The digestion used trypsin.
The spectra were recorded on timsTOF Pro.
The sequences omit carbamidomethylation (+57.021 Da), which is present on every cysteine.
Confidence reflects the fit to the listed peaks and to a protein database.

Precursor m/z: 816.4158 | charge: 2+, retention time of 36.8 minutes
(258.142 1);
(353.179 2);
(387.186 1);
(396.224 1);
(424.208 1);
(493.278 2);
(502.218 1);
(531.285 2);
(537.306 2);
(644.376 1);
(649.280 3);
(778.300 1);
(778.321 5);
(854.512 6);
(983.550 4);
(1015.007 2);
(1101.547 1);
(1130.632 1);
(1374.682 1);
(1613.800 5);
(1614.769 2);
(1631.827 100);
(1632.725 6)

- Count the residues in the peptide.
  13 residues long.

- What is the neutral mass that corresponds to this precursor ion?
  The neutral mass is 1630.817 Da, from (m/z − 1.00728) × 2.

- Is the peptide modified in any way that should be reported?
  No modifications to list.

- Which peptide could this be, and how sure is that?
  KEEDFEPLIEINR (prob. 99%)

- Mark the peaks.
  258.142: b2, 387.186: b3, 502.218: b4, 531.285: y4, 644.376: y5, 649.280: b5, 778.321: b6, 854.512: y7, 983.550: y8, 1101.547: b9, 1130.632: y9, 1374.682: y11, 1631.827: prec

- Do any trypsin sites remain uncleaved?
  1 altogether: after K1.

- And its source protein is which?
  Protein FlaF (flaF, P21295), residues 77 to 89.

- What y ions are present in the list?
  y4, y5, y7, y8, y9 and y11.

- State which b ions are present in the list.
  b2, b3, b4, b5, b6 and b9.